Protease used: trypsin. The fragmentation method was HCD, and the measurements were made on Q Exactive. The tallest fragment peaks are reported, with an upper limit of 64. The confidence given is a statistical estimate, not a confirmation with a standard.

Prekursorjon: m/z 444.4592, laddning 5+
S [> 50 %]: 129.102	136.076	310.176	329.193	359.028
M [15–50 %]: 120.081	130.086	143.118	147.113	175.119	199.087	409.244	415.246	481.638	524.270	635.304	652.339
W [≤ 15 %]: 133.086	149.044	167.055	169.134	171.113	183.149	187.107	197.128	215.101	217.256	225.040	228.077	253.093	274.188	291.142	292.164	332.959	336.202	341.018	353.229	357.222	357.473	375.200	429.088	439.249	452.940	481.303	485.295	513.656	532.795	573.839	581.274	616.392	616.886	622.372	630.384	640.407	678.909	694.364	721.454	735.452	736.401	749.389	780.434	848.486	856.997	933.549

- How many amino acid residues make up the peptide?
  It contains 19 residues.

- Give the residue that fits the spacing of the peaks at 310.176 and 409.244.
  The difference is 99.068, which corresponds to valine (V), residue mass 99.068.

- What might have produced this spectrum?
  PPVRPSDKPLRLPLQDVYK
Confidence in the match: very high

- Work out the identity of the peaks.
  y1: 147.113
y2: 310.176
y3: 409.244
y4: 524.270
y5: 652.339
y12(2+): 735.452
b7: 749.389
b7(2+): 375.200
b8(2+): 439.249
b11(2+): 622.372
b11(3+): 415.246
b12(2+): 678.909
b12(3+): 452.940
b13(3+): 485.295
y1-H2O: 129.102
y1-NH3: 130.086
y2-H2O: 292.164
y5-NH3: 635.304
int. PVR: 353.229
Y immonium: 136.076

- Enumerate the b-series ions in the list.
  b7, b8, b11, b12 and b13.

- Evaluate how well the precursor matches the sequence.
  The error is -1.7 ppm, given a calculated m/z of 444.4600.

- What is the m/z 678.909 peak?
  The ion at m/z 678.909 is b12(2+), corresponding to the first 12 residues (PPVRPSDKPLRL), charge 2+.